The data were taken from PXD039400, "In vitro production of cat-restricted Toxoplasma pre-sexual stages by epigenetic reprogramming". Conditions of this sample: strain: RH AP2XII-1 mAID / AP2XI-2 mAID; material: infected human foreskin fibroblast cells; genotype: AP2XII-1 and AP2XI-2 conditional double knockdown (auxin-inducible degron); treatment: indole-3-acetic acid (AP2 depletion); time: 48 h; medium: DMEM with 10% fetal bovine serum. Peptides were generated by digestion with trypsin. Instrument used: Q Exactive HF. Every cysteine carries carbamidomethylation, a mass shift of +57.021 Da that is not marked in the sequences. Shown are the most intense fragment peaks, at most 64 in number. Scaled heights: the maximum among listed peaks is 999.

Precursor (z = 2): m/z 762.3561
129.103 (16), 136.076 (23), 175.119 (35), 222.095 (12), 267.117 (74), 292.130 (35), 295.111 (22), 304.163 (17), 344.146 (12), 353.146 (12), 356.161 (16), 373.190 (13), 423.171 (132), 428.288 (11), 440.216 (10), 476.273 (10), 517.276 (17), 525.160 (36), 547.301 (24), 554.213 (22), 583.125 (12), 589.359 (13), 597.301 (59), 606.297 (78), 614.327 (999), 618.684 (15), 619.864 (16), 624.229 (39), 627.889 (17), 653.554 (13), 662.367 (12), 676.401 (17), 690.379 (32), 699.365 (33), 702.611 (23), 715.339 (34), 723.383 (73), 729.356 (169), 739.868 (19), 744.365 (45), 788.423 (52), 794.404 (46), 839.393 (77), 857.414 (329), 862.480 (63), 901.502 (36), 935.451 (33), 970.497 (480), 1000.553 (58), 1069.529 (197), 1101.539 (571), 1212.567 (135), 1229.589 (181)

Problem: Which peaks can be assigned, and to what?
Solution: y1 +R (175.119), y2 +E (304.163), y4 +NV (517.276), y5 +P (614.327), y6 +D (729.356), y7 +Q (857.414), y8 +L (970.497), y9 +M (1101.539), y10 +Q (1229.589), b2 +MY (295.111), b3 +Q (423.171), b4 +M (554.213), y5-NH3 (597.301), y10-NH3 (1212.567), y10-H2O^2 (606.297), a2 (267.117), int YQ (292.130), int QML (373.190), int PNVE (440.216), imm(Y) (136.076)

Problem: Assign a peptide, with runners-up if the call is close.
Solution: MYQMLQDPNVER (prob. 0.99)